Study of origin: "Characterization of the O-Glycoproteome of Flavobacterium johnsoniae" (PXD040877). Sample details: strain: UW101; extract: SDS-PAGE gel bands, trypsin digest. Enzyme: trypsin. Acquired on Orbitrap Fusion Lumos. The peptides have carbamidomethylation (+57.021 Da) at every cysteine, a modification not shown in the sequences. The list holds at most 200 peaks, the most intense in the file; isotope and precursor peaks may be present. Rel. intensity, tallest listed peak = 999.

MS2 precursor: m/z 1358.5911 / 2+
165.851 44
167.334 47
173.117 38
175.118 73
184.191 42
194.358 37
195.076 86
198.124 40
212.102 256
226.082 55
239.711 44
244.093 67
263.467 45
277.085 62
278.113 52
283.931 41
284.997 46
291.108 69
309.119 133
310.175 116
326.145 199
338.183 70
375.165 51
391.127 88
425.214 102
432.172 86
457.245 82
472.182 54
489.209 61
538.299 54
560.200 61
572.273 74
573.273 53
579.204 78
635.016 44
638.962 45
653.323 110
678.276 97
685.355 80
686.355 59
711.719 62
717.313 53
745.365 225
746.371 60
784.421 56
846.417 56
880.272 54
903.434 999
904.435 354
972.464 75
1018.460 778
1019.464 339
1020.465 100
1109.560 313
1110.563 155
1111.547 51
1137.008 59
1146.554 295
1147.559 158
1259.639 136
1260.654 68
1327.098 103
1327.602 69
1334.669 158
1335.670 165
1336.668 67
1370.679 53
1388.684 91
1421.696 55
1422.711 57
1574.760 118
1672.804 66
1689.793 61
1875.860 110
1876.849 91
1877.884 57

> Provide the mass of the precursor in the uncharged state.
2715.168 Da. Working: subtract the proton mass 1.00728 from the m/z, then multiply by 2.

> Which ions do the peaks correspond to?
175.118: y1, 338.183: y2, 745.365: y5, 846.417: y6, 903.434: y7, 1018.460: y8, 1146.554: y9, 1259.639: y10, 1388.684: y11, 1574.760: y12, 1689.793: y13, 1875.860: y15, 432.172: b4, 579.204: b5, 678.276: b6, 1370.679: y11-H2O, 226.082: internal-NE-H2O, 244.093: internal-NE, 277.085: internal-EM[Oxidation], 391.127: internal-NEM[Oxidation], 560.200: internal-EDWE, 746.371: y5 M+1, 904.435: y7 M+1, 1019.464: y8 M+1, 1020.465: y8 M+2, 1147.559: y9 M+1, 1876.849: y15 M+1

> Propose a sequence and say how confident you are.
* TSNEM[Oxidation]VYGEDWEIKN[Deamidated]GTPYFYR - near certain

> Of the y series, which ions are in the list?
y1, y2, y5, y6, y7, y8, y9, y10, y11, y12, y13 and y15.